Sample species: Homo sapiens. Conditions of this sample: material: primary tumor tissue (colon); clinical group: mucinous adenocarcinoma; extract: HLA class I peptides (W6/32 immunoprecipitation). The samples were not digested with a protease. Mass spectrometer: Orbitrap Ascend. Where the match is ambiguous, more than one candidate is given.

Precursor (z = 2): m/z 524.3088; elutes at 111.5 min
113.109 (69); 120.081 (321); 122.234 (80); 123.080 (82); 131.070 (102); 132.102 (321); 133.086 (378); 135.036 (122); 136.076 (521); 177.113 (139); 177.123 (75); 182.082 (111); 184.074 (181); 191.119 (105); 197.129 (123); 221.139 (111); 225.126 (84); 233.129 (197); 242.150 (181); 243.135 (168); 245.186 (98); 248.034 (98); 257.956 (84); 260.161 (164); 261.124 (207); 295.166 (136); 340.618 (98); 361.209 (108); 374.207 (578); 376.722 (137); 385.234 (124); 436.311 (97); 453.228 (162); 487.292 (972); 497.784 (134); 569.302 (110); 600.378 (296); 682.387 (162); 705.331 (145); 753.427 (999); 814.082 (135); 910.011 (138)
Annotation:
y1 +I 132.102
y2 +Q 260.161
y3 +T 361.209
b2 +PY 261.124
b3 +L 374.207
b4 +L 487.292
b5 +I 600.378
y2-H2O 242.150
y2-NH3 243.135
a2 233.129
imm. Y 136.076
Likeliest peptide: PYLLISTQI, near certain, 99%
PTMs: none; Formula: C50H82N10O14; Share of listed intensity explained: 43%; Bonds covered: 7 of 8; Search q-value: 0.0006; Protein's organism: Homo sapiens; Neutral mass: 1046.603 Da; Residues the ladder does not order: P1-Y2